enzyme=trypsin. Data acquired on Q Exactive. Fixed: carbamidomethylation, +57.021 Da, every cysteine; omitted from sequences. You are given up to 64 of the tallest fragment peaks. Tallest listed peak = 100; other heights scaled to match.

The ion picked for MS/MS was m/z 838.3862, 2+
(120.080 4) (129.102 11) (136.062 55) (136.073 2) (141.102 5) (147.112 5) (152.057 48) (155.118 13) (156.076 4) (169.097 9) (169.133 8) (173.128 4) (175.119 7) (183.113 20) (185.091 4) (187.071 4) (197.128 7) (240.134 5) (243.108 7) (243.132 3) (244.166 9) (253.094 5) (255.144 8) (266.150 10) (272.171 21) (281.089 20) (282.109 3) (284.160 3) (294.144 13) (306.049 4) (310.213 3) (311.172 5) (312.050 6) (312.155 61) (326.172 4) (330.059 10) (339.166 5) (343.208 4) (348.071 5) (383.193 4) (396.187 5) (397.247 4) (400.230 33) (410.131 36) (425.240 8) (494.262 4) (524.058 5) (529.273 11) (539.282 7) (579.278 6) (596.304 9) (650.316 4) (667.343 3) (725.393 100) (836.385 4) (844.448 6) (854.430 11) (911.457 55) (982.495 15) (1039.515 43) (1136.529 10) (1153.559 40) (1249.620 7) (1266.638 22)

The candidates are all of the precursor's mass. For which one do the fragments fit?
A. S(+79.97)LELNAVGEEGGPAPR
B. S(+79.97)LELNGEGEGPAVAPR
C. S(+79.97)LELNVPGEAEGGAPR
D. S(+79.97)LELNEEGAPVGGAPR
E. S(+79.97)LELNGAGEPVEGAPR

E
Count of matched b and y ions: 8 for A, 9 for B, 9 for C, 9 for D and 14 for E.

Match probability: 0.99
Ion assignments:
ion	m/z
y1+	175.119
y2+	272.171
y3+	343.208
y4+	400.230
y5+	529.273
y7+	725.393
y8+	854.430
y9+	911.457
y10+	982.495
y11+	1039.515
y12+	1153.559
y13+	1266.638
b2+	281.089
b3+	410.131
y2-NH3+	255.144
y12-NH3+	1136.529
y13-NH3+	1249.620
b2-H3PO4+	183.113
b3-H3PO4+	312.155
b4-H3PO4+	425.240
b5-H3PO4+	539.282
b6-H3PO4+	596.304
b7-H3PO4+	667.343
a2+	253.094
internal-AP-CO	141.102
internal-AP	169.097
internal-PV-CO	169.133
internal-GE	187.071
internal-PV	197.128
internal-NGA	243.108
internal-LE	243.132
internal-EPV	326.172
internal-GEPV	383.193